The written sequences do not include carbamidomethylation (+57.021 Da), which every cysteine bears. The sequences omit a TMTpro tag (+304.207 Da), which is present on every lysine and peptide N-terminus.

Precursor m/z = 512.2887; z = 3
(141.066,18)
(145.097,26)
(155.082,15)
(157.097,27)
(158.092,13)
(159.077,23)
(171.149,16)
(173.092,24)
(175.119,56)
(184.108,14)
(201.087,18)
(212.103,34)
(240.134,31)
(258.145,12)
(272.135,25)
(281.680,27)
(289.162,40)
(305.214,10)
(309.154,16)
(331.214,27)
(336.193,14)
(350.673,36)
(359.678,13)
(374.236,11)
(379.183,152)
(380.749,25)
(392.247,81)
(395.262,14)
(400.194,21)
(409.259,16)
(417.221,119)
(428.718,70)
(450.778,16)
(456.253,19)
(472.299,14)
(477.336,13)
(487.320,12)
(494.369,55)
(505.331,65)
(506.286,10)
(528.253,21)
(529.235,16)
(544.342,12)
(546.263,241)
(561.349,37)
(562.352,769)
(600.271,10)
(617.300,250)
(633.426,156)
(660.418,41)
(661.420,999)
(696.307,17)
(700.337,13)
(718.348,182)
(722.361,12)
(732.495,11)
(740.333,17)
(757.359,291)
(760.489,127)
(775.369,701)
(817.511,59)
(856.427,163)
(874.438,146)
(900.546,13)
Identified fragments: 141.066 is GT-H2O internal | 145.097 is TA-CO internal | 155.082 is TA-H2O internal | 157.097 is GV internal | 158.092 is y1-NH3 | 159.077 is GT internal | 173.092 is TA internal | 175.119 is y1 | 201.087 is AE internal | 240.134 is VGT-H2O internal | 258.145 is VGT internal | 272.135 is y2-NH3 | 289.162 is y2 | 305.214 is intact tag | 309.154 is y5^2 | 350.673 is y6-H2O^2 | 359.678 is y6^2 | 379.183 is y7-H2O^2 | 392.247 is b1 | 400.194 is y3-NH3 | 417.221 is y3 | 428.718 is y8-H2O^2 | 477.336 is a2 | 487.320 is b2-H2O | 505.331 is b2 | 506.286 is precursor-H2O^3 | 528.253 is y4-H2O | 529.235 is y4-NH3 | 544.342 is b3-H2O | 546.263 is y4 | 562.352 is b3 | 600.271 is y5-NH3 | 617.300 is y5 | 633.426 is a4 | 661.420 is b4 | 700.337 is y6-H2O | 718.348 is y6 | 732.495 is a5 | 757.359 is y7-H2O | 760.489 is b5 | 775.369 is y7 | 817.511 is b6 | 856.427 is y8-H2O | 874.438 is y8 | 900.546 is b7-H2O
Call: SIGVVGTAEQNR, secure
Elemental formula: C58[13C]7H112N18[15N]2O22 | Error: +0.5 ppm | Explained intensity: 92% | Bond coverage: 11 of 11 | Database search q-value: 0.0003 | Measured neutral mass: 1533.844 Da | Termini: one end was not made by the enzyme

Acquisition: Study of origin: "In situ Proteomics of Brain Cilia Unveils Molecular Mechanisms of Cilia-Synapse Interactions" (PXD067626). organism=Mus musculus. Recorded for this sample: extract: streptavidin-enriched biotinylated proteins; fraction: fraction 5. Enzyme used for proteolysis: trypsin. Precursors were fragmented using HCD.